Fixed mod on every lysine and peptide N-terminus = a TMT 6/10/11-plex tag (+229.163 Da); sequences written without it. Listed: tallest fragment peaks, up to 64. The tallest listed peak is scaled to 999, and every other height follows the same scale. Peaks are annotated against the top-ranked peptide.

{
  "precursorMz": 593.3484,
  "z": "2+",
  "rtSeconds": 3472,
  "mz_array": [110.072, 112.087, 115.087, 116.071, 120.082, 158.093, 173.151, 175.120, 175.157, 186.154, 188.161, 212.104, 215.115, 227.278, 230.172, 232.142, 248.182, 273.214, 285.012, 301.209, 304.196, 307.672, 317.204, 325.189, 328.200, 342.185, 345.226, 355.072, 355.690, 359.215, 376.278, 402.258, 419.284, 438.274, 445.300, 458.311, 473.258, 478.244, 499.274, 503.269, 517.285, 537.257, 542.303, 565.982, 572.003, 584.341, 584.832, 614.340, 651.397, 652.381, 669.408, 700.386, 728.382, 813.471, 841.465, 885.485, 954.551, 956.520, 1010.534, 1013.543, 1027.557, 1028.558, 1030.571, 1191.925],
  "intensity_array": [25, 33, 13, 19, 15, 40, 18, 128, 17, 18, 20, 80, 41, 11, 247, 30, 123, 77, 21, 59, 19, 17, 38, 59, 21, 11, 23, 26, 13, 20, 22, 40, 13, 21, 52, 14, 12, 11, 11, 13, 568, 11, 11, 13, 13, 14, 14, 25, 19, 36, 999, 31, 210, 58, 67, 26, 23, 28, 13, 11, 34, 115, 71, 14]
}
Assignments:
  175.120 y1
  232.142 y2
  345.226 y3
  458.311 y4
  669.408 y6
  885.485 y8
  301.209 b1
  402.258 b2
  517.285 b3
  614.340 b4
  728.382 b5
  841.465 b6
  954.551 b7
  158.093 y1-NH3
  215.115 y2-NH3
  328.200 y3-NH3
  652.381 y6-NH3
  499.274 b3-H2O
  273.214 a1
  700.386 a5
  813.471 a6
  584.341 precursor-H2O++
  584.832 precursor-NH3++
  212.104 internal PN
  325.189 internal PNI
  438.274 internal PNIL
  112.087 immonium R-NH3
  230.172 tag ion
Assignment: ATDPNILGR
Match confidence: firm, 99%
Runners-up: none in contention
PTMs: only the fixed ones
Elemental formula: C48[13C]4H89N14[15N]O16
Intensity explained: 76%
Backbone bonds with an ion: 8 of 8
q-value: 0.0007
Source protein: DNA-dependent protein kinase catalytic subunit (PRKDC, P78527)
Residues: 4111-4119
Protein's organism: Homo sapiens
Termini: one end was not made by the enzyme

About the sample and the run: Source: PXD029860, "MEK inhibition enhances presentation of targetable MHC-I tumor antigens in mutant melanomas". Species sampled: Homo sapiens. The sample: strain: SK-MEL-28; material: melanoma cells. The peptides result from digestion with trypsin. Measured on Orbitrap Exploris 480 (HCD).